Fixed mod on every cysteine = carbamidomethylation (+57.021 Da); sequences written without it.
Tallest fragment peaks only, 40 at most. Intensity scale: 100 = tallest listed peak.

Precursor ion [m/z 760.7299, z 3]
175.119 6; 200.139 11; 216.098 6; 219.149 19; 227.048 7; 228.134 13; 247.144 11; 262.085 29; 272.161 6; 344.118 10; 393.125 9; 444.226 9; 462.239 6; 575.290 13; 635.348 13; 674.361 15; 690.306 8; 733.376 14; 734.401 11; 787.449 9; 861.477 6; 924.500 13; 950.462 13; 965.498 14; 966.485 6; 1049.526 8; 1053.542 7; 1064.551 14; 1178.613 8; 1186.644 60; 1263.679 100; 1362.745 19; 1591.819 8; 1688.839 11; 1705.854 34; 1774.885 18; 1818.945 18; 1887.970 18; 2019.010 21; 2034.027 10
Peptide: VFNTINNDVPLEHLVSQGQR
Probability: 0.99
Alternatives: none
Modified residues: none; Formula: C99H158N30O32; Calculated mass: 2279.1658 Da; Precursor mass error: +0.9 ppm; Backbone bonds with an ion: 12 of 19; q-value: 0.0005; Protein: Ubiquitin carboxyl-terminal hydrolase 7 (NEMVEDRAFT_v1g172482, A7SNG8); Location: 927-946; Species: Nematostella vectensis; Order not fixed by the main ion series: V1-F2, N3-T4, N7-D8, P10-L11, S16-Q19
Fragment ions: 1263.68 y11 | 1705.85 y15 | 219.15 a2 | 1362.75 y12 | 1818.95 y16 | 674.36 y6 | 575.29 y5 | 924.50 y8 | 228.13 int IN | 200.14 int IN-28 | 247.14 b2 | 2034.03 y18 | 344.12 int NND | 444.23 b4-18 | 787.45 y7 | 1591.82 y14 | 1053.54 y9 | 216.10 int NT | 462.24 b4 | 175.12 y1

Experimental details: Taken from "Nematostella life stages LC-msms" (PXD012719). The sample material stems from Nematostella vectensis. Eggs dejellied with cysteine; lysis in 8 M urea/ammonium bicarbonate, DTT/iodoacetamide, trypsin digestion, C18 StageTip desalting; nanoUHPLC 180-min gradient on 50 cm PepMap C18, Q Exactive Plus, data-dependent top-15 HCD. The digest was prepared with trypsin. Processing: isotope clusters collapsed and converted to charge 1; other peaks left as measured.